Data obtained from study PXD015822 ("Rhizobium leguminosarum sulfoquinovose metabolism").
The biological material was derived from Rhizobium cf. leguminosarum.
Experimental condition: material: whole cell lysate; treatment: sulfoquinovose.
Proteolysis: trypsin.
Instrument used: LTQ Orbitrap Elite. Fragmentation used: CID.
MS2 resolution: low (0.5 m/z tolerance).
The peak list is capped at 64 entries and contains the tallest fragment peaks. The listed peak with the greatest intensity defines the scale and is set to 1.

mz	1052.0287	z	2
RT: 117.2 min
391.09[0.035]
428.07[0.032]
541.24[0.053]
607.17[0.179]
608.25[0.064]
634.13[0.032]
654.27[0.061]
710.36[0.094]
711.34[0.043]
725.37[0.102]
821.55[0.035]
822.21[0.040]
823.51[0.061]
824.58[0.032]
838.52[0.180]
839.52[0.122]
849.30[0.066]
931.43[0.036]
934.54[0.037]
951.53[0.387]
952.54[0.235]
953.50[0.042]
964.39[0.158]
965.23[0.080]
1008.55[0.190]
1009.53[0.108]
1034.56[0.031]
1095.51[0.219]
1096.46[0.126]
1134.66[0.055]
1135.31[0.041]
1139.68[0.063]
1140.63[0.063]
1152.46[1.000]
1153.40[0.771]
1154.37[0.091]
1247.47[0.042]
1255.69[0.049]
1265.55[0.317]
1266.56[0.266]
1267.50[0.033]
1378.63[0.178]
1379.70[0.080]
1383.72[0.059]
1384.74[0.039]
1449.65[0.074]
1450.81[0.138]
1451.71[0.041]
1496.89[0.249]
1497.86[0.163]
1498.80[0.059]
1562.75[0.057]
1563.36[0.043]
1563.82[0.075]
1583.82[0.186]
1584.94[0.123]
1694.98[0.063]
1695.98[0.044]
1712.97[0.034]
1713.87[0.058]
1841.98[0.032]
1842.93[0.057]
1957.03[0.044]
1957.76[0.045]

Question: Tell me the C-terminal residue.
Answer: Lysine [K].

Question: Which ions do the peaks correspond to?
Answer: y_10 (1152.46), y_10 isotope (1153.40), b_9 (951.53), y_11 (1265.55), y_11 isotope (1266.56), b_14 (1496.89), b_9 isotope (952.54), y_9 (1095.51), b_10 (1008.55), b_15 (1583.82), b_8 (838.52), y_5 (607.17), y_12 (1378.63), b_14 isotope (1497.86), y_8 (964.39), y_9 isotope (1096.46), b_15 isotope (1584.94), b_8 isotope (839.52), b_10 isotope (1009.53), b_7 (725.37), y_8 isotope (965.23), y_12 isotope (1379.70), y_13 (1449.65), y_7 (849.30), y_5 isotope (608.25), b_11 (1139.68), b_16-H2O (1694.98), b_6 (654.27), b_13 (1383.72), y_14 (1562.75), b_5 (541.24), b_18 (1957.03), y_11-H2O (1247.47), b_13 isotope (1384.74), b_9-NH3 (934.54), y_3 (391.09), b_8-NH3 (821.55), b_16 (1712.97), b_17 (1841.98), b_4 (428.07)

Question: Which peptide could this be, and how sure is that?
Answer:
1. ALQDIIAILGMDELSEEDK (99%)

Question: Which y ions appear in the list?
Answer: y3, y5, y7, y8, y9, y10, y11, y12, y13 and y14.

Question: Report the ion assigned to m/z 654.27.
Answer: m/z: 654.27 | Ion: b_6 | Description: the first 6 residues (ALQDII), charge 1+

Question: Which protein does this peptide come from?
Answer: ATP synthase subunit beta (atpD, B5ZSN7, Rhizobium leguminosarum), residues 385 to 403; it is shared, with other genes numbering 1.